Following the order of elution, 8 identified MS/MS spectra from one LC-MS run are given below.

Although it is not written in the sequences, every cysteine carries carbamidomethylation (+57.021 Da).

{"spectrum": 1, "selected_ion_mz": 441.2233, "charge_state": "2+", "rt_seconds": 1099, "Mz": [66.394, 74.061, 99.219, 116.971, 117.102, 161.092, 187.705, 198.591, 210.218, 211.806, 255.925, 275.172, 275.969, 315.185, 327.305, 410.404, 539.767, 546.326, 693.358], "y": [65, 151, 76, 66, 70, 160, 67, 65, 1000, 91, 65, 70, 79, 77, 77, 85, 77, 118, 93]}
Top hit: TSM[Oxidation]GTLGAK
Chance of being right: 0.90
Close rivals: -
PTMs: oxidation on M3 | Taxon: Synechocystis sp.
Peak identities: {"74.061": "a_1", "161.092": "a_2", "275.172": "y_3", "546.326": "y_6", "693.358": "y_7"}

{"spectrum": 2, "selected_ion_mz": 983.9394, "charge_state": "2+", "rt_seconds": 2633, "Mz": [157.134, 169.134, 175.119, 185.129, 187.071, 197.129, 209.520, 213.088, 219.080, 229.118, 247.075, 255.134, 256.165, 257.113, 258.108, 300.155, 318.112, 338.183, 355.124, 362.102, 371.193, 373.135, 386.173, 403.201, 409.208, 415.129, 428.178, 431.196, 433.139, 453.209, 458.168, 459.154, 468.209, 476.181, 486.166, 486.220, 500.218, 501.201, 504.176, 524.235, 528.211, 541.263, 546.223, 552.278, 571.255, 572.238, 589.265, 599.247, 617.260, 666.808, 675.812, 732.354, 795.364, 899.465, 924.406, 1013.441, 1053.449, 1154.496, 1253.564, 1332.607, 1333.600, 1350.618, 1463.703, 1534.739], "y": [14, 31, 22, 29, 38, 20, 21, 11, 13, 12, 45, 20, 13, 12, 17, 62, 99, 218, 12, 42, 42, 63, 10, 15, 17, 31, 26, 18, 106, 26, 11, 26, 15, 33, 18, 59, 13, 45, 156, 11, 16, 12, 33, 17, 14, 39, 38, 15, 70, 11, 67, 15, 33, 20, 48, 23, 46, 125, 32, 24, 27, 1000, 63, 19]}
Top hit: ADMDALPVTEENEVDYR
Chance of being right: 0.99
Close rivals: -
PTMs: none | Taxon: Synechocystis sp.
Peak identities: {"157.134": "int(AL-CO)", "169.134": "int(PV-CO)", "175.119": "y_1", "185.129": "int(AL)", "187.071": "b_2", "197.129": "int(PV)", "219.080": "int(DM-CO)", "229.118": "int(EV)", "247.075": "int(DM)", "300.155": "int(DAL)", "318.112": "b_3", "338.183": "y_2", "355.124": "int(EEN-H2O)", "362.102": "int(DMD)", "373.135": "int(EEN)", "415.129": "b_4-H2O", "431.196": "int(MDAL)", "433.139": "b_4", "453.209": "y_3", "476.181": "a_5", "486.166": "b_5-H2O", "504.176": "b_5", "552.278": "y_4", "589.265": "a_6", "599.247": "b_6-H2O", "617.260": "b_6", "666.808": "y_11-H2O^2", "675.812": "y_11^2", "732.354": "y_12^2", "795.364": "y_6", "924.406": "y_7", "1053.449": "y_8", "1154.496": "y_9", "1253.564": "y_10", "1332.607": "y_11-H2O", "1333.600": "y_11-NH3", "1350.618": "y_11", "1463.703": "y_12", "1534.739": "y_13"}

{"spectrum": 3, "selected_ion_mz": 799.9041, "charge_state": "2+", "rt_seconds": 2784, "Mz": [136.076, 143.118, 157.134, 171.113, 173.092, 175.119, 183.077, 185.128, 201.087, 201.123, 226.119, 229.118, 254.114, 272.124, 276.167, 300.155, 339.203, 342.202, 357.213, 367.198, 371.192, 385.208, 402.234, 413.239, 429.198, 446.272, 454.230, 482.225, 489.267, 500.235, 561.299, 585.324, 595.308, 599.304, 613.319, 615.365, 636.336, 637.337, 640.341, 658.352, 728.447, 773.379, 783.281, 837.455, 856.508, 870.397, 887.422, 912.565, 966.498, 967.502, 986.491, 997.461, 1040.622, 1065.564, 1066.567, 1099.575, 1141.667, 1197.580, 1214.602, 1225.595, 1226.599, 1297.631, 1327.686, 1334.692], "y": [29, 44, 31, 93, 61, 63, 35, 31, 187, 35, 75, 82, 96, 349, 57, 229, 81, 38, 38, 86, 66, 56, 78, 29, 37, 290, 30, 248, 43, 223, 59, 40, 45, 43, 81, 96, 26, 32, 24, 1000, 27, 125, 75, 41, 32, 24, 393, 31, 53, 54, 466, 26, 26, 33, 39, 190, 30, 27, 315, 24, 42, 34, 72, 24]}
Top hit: YTSGGNYQIPMVIR
Chance of being right: 0.90
Close rivals: -
PTMs: none | Taxon: Synechocystis sp.
Peak identities: {"136.076": "immonium Y", "175.119": "y_1", "615.365": "y_5", "728.447": "y_6", "856.508": "y_7", "1334.692": "y_12"}

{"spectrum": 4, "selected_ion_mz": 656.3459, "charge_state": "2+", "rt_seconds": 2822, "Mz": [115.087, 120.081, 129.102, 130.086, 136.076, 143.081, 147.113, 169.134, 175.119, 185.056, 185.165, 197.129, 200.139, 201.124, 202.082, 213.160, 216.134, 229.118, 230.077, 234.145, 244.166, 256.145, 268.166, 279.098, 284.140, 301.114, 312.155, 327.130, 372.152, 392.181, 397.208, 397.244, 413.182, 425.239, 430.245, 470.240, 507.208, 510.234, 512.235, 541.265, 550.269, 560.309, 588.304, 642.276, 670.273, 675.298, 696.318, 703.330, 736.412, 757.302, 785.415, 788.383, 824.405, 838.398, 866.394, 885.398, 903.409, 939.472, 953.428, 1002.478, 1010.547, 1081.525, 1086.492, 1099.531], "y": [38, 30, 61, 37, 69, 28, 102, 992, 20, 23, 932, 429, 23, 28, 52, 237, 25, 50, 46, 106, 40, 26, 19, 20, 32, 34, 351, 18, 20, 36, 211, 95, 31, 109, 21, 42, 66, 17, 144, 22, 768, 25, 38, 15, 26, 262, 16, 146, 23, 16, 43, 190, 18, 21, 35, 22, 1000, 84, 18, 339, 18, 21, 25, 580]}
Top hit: VIPVDIYDYSK
Chance of being right: 0.99
Close rivals: -
PTMs: none | Taxon: Synechocystis sp.
Peak identities: {"129.102": "y_1-H2O", "130.086": "y_1-NH3", "136.076": "immonium Y", "147.113": "y_1", "169.134": "int(PV-CO)", "185.165": "a_2", "197.129": "int(PV)", "201.124": "int(DI-CO)", "213.160": "b_2", "216.134": "y_2-H2O", "229.118": "int(DI)", "234.145": "y_2", "279.098": "int(YD)", "312.155": "int(PVD)", "392.181": "int(DIY)", "397.208": "y_3", "425.239": "int(IPVD)", "507.208": "int(DIYD)", "512.235": "y_4", "541.265": "y_9-H2O^2", "550.269": "y_9^2", "588.304": "int(PVDIY)", "675.298": "y_5", "703.330": "int(PVDIYD)", "788.383": "y_6", "885.398": "y_7-H2O", "903.409": "y_7", "1002.478": "y_8", "1081.525": "y_9-H2O", "1099.531": "y_9"}

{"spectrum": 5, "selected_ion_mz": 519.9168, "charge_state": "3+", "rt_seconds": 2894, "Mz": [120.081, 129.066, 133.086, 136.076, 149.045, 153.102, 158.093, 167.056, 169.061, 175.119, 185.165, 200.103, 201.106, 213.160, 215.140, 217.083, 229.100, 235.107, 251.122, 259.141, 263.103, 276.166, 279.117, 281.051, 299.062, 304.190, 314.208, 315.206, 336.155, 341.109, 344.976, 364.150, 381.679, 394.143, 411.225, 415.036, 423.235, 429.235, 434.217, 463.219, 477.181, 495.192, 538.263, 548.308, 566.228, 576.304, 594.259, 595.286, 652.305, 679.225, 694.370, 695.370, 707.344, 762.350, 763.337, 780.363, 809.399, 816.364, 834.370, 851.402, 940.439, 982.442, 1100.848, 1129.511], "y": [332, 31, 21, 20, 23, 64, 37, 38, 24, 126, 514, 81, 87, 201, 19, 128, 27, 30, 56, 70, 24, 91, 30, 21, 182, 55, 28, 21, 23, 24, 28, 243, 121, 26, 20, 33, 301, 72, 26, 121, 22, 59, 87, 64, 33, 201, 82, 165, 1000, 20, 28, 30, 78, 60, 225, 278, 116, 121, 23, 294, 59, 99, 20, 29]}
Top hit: VITDFMAQGGDFTR
Chance of being right: 0.99
Close rivals: -
PTMs: none | Taxon: Synechocystis sp.
Peak identities: {"120.081": "immonium F", "158.093": "y_1-NH3", "175.119": "y_1", "185.165": "a_2", "200.103": "int(AQ)", "213.160": "b_2", "215.140": "int(IT)", "217.083": "int(TD)", "235.107": "int(DF-CO)", "251.122": "int(FM-CO)", "259.141": "y_2-NH3", "263.103": "int(DF)", "276.166": "y_2", "279.117": "int(FM)", "314.208": "b_3", "364.150": "int(TDF)", "381.679": "y_7-H2O^2", "394.143": "int(DFM)", "411.225": "b_4-H2O", "423.235": "y_3", "429.235": "b_4", "495.192": "int(TDFM)", "538.263": "y_4", "548.308": "a_5", "576.304": "b_5", "595.286": "y_5", "652.305": "y_6", "707.344": "b_6", "762.350": "y_7-H2O", "763.337": "y_7-NH3", "780.363": "y_7", "834.370": "y_8-NH3", "851.402": "y_8", "982.442": "y_9", "1129.511": "y_10"}

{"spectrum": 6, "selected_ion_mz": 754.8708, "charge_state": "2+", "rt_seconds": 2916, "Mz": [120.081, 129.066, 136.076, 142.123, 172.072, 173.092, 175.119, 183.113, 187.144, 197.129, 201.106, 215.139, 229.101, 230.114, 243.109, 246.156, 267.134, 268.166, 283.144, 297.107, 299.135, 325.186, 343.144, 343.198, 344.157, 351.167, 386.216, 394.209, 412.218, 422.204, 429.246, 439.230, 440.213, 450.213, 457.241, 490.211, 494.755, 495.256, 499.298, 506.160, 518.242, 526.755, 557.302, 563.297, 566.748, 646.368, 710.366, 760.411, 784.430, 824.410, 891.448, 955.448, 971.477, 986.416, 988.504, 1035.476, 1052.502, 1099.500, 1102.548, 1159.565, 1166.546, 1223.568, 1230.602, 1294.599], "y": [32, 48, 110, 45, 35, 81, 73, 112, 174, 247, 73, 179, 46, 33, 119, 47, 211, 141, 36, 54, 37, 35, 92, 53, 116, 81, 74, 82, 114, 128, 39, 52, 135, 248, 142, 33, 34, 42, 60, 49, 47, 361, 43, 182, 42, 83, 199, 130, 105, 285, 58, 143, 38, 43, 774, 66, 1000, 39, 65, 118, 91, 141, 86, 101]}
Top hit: LTAGNPMNFLGM[Oxidation]AR
Chance of being right: 0.99
Close rivals: -
PTMs: oxidation on M12 | Taxon: Synechocystis sp.
Peak identities: {"120.081": "immonium F", "129.066": "int(AG)", "172.072": "int(GN)", "173.092": "int(TA)", "175.119": "y_1", "187.144": "a_2", "197.129": "b_2-H2O", "201.106": "int(PM-CO)", "215.139": "b_2", "229.101": "int(PM)", "230.114": "int(TAG)", "243.109": "int(AGN)", "246.156": "y_2", "268.166": "b_3-H2O", "325.186": "b_4-H2O", "343.144": "int(NPM)", "343.198": "b_4", "344.157": "int(TAGN)", "386.216": "y_4-CH4SO", "429.246": "a_5", "439.230": "b_5-H2O", "440.213": "b_5-NH3", "450.213": "y_4", "457.241": "b_5", "490.211": "int(PMNF)", "494.755": "y_9-CH4SO^2", "495.256": "y_9-CH4SO^2 13C", "499.298": "y_5-CH4SO", "518.242": "y_9-NH3^2", "526.755": "y_9^2", "563.297": "y_5", "646.368": "y_6-CH4SO", "710.366": "y_6", "760.411": "y_7-CH4SO", "824.410": "y_7", "891.448": "y_8-CH4SO", "955.448": "y_8", "988.504": "y_9-CH4SO", "1035.476": "y_9-NH3", "1052.502": "y_9", "1102.548": "y_10-CH4SO", "1159.565": "y_11-CH4SO", "1166.546": "y_10", "1223.568": "y_11", "1230.602": "y_12-CH4SO", "1294.599": "y_12"}

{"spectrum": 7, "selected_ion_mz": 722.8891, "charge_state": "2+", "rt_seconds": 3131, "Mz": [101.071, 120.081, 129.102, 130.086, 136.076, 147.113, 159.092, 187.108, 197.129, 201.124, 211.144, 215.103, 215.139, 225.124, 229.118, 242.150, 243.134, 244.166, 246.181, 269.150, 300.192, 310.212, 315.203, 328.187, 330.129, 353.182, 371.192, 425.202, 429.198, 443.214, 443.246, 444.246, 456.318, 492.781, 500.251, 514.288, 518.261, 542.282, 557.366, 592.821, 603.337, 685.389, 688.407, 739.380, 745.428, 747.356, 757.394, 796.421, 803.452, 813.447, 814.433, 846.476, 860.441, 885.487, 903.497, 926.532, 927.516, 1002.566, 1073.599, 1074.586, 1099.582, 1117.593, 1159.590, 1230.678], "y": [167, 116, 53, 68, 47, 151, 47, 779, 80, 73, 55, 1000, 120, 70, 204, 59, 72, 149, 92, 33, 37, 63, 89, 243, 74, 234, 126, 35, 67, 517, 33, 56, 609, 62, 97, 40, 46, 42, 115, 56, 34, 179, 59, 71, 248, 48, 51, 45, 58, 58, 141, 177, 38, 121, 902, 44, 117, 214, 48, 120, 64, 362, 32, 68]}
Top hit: DVIDVGTGMTPLVK
Chance of being right: 0.99
Close rivals: -
PTMs: none | Taxon: Synechocystis sp.
Peak identities: {"129.102": "y_1-H2O", "130.086": "y_1-NH3", "147.113": "y_1", "187.108": "a_2", "201.124": "int(ID-CO)", "211.144": "int(PL)", "215.103": "b_2", "229.118": "int(ID)", "246.181": "y_2", "300.192": "a_3", "310.212": "int(PLV)", "328.187": "b_3", "425.202": "b_4-H2O", "443.214": "b_4", "443.246": "y_9-H2O^2", "456.318": "y_4", "492.781": "y_10-H2O^2", "514.288": "a_5", "542.282": "b_5", "557.366": "y_5", "688.407": "y_6", "745.428": "y_7", "846.476": "y_8", "885.487": "y_9-H2O", "903.497": "y_9", "1002.566": "y_10", "1099.582": "y_11-H2O", "1117.593": "y_11", "1230.678": "y_12"}

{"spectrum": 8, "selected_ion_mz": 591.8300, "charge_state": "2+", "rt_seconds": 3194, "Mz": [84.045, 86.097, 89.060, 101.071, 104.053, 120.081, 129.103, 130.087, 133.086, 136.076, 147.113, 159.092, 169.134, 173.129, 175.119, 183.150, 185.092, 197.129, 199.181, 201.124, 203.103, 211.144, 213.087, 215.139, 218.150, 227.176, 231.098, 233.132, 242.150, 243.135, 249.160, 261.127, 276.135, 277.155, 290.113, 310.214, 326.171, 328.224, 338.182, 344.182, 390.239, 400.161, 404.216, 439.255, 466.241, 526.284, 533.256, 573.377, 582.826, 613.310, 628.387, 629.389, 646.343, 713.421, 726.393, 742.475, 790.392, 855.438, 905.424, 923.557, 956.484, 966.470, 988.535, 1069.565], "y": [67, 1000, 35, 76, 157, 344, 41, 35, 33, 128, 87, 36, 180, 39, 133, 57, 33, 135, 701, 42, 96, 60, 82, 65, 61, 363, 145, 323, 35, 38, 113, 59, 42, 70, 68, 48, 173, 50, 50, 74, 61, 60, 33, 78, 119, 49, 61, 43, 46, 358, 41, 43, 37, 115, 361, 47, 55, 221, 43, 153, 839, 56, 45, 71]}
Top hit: LLTELFQYR
Chance of being right: 0.99
Close rivals: -
PTMs: none | Taxon: Synechocystis sp.
Peak identities: {"84.045": "immonium E-H2O", "86.097": "immonium L/I", "101.071": "immonium Q", "120.081": "immonium F", "136.076": "immonium Y", "175.119": "y_1", "197.129": "int(LT-H2O)", "199.181": "a_2", "203.103": "int(TE-CO)", "213.087": "int(TE-H2O)", "215.139": "int(LT)", "227.176": "b_2", "231.098": "int(TE)", "243.135": "int(EL)", "276.135": "int(FQ)", "310.214": "b_3-H2O", "326.171": "int(LTE-H2O)", "328.224": "b_3", "338.182": "y_2", "344.182": "int(LTE)", "439.255": "b_4-H2O", "466.241": "y_3", "526.284": "y_8-H2O^2", "582.826": "parent-H2O^2", "613.310": "y_4", "726.393": "y_5", "855.438": "y_6", "956.484": "y_7", "1069.565": "y_8"}

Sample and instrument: The analysed material came from Synechocystis sp. PCC 6803 substr. GT-I. Bead-beating lysis in 8 M urea/TEAB, DTT/CAA reduction-alkylation, Lys-C then trypsin digestion, C18 Sep-Pak cleanup; nanoLC on 50 cm C18 column, 90 min gradient, Q Exactive HF data-dependent Top 8 acquisition. The proteins had been digested by trypsin. MS/MS on Q Exactive HF, fragmentation by HCD.